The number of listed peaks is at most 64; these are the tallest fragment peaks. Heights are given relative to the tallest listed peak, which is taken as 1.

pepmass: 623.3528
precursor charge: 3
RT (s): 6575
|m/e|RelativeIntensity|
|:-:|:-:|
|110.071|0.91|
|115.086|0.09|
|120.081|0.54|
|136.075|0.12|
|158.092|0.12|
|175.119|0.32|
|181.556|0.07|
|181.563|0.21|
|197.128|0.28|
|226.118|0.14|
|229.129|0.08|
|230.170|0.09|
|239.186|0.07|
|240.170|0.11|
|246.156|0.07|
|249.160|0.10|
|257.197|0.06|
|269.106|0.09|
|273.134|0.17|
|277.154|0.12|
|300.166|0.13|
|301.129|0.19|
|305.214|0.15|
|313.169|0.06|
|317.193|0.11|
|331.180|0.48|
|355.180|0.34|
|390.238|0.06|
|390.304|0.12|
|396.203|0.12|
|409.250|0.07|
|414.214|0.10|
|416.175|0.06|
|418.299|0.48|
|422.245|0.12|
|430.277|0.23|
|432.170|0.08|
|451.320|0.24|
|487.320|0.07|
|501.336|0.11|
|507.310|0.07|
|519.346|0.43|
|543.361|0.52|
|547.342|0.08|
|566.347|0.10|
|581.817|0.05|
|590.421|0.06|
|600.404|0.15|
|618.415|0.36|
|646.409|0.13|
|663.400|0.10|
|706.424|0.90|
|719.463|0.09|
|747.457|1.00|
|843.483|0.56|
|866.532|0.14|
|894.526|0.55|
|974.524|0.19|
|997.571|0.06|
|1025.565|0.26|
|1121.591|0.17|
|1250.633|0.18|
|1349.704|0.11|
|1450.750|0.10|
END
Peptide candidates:
1) (+304.21)-LTVEFMHYIIAAR (99%)
Theoretical neutral mass: 1867.0351 Da
Backbone bonds with an ion: 12 of 12
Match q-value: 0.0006
Source protein: Pescadillo homolog (PES1, O00541)
Residues: 164-176
Species: Homo sapiens
Precursor neutral mass: 1867.037 Da
Order not shown by the fragments: none
Fragment annotation: 110.071 Imm-H, 120.081 Imm-F, 136.075 Imm-Y, 158.092 y1-17, 175.119 y1, 229.129 y2-17, 246.156 y2, 249.160 YI-28 internal, 269.106 MH internal, 273.134 HY-28 internal, 277.154 YI internal, 300.166 y3-17, 301.129 HY internal, 305.214 cleaved tag, 317.193 y3, 390.238 YII internal, 390.304 a1, 414.214 HYI internal, 416.175 FMH internal, 418.299 b1, 422.245 y7^2, 430.277 y4, 432.170 MHY internal, 501.336 b2-18, 519.346 b2, 543.361 y5, 581.817 b7^2, 590.421 a3, 600.404 b3-18, 618.415 b3, 706.424 y6, 719.463 a4, 747.457 b4, 843.483 y7, 866.532 a5, 894.526 b5, 974.524 y8, 997.571 a6, 1025.565 b6, 1121.591 y9, 1250.633 y10, 1349.704 y11, 1450.750 y12

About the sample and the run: The sample is from Homo sapiens. Experimental condition: strain: HEK293T; material: cell lysate; extract: DBIA-labelled cysteine peptides, streptavidin enrichment. The peptides come from proteins digested with trypsin. Mass spectrometer: Orbitrap Eclipse. Fragmentation method: HCD.